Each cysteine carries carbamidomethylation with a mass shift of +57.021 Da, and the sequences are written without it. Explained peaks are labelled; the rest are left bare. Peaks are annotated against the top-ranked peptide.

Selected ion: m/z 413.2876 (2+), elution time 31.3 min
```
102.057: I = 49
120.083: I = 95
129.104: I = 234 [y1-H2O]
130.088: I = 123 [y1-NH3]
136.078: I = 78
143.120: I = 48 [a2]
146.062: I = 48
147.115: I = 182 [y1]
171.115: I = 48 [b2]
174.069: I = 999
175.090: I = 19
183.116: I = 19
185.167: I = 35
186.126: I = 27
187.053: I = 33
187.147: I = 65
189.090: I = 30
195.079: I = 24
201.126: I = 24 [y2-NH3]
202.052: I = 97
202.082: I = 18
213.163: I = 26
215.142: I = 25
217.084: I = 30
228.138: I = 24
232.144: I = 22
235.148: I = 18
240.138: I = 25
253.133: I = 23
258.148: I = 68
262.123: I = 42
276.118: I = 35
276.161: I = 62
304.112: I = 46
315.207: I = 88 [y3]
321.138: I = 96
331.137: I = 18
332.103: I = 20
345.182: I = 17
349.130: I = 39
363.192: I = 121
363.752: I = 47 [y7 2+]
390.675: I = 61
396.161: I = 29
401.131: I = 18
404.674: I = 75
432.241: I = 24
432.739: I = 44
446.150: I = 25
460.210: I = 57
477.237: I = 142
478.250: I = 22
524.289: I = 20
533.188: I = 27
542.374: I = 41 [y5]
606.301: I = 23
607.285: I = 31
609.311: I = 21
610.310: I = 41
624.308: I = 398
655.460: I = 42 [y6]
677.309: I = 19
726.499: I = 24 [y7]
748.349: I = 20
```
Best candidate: VAIKVPAK (confident)
Modified residues: none; Calculated mass: 824.5484 Da; Mass error: +14.8 ppm; Intensity explained: 21%; Bond coverage: 5 of 7; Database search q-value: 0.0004

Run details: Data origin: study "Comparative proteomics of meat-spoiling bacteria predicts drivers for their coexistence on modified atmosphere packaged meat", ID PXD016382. Sample details: material: bacterial cells; medium: meat simulation medium; time: exponential growth phase. The peptides come from proteins digested with trypsin. The instrument was Q Exactive HF-X, and the fragmentation method was HCD.